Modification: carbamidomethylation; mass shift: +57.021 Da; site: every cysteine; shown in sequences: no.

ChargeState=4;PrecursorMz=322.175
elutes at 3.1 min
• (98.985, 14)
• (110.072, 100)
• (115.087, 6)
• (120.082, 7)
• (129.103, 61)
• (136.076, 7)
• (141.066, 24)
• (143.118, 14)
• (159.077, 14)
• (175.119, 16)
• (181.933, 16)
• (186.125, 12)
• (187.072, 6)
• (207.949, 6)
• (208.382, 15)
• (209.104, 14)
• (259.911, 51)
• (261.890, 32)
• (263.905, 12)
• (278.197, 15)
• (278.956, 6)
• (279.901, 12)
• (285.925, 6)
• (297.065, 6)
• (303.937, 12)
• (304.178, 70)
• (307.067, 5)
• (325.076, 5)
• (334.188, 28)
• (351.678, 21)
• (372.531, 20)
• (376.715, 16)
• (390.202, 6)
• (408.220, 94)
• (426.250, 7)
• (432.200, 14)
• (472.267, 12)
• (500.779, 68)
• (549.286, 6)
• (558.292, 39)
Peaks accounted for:
  175.119 y1
  432.200 y3
  351.678 y5^2
  408.220 y6^2
  472.267 y7^2
  500.779 y8^2
  334.188 y8^3
  558.292 y9^2
  372.531 y9^3
  549.286 y9-18^2
  143.118 a2
Proposed peptide: VADGKLNRPCR (confidence 99%)
Monoisotopic mass: 1284.6721 Da
Matched intensity: 37%
Cleavages seen: 7 of 10
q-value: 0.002
Measured neutral mass: 1284.671 Da
Stretches of unproven order: V1-A2, N7-R8, P9-C10

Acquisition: The digesting enzyme was trypsin. The instrument in this experiment was Q Exactive; ions were fragmented by HCD.